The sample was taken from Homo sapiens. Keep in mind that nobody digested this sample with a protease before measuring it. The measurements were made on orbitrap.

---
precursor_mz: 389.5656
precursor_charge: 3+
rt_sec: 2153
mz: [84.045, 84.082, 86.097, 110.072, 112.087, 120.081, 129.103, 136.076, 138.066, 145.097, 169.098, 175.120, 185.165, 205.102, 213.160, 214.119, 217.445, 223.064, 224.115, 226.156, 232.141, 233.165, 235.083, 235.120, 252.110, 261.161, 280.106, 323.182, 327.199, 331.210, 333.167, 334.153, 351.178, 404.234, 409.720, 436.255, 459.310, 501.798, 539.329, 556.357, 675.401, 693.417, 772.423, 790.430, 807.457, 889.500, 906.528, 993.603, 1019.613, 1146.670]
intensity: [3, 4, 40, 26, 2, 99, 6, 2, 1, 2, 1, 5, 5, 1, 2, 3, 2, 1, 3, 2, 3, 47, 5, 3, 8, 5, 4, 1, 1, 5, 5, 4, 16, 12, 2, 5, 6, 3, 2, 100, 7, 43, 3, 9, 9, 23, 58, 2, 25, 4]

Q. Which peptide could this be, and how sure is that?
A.
  FIVNHPKVGR [99%]

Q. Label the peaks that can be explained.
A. 556.36 (y5+), 120.08 (Imm-F), 906.53 (y8+), 233.17 (a2+), 693.42 (y6+), 86.10 (Imm-L/I), 110.07 (Imm-H), 1019.61 (y9+), 889.50 (y8-NH3+), 351.18 (int VNH), 404.23 (y7++), 790.43 (y7-NH3+), 807.46 (y7+), 252.11 (int NH), 459.31 (y4+), 175.12 (y1+), 261.16 (b2+), 185.17 (int IV-CO), 331.21 (y3+), 84.08 (Imm-K-NH3), 232.14 (y2+), 214.12 (int VN), 501.80 (y9-NH3++), 224.12 (int NH-CO), 235.12 (int HP), 226.16 (int PK), 112.09 (Imm-R-NH3), 539.33 (y5-NH3+), 213.16 (int IV)

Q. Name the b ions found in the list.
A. b2.

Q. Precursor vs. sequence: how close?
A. The computed m/z is 389.5646; the error is therefore +2.5 ppm.

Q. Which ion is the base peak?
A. The annotation at m/z 556.357 is y5+, which stands for the last 5 residues (PKVGR), charge 1+.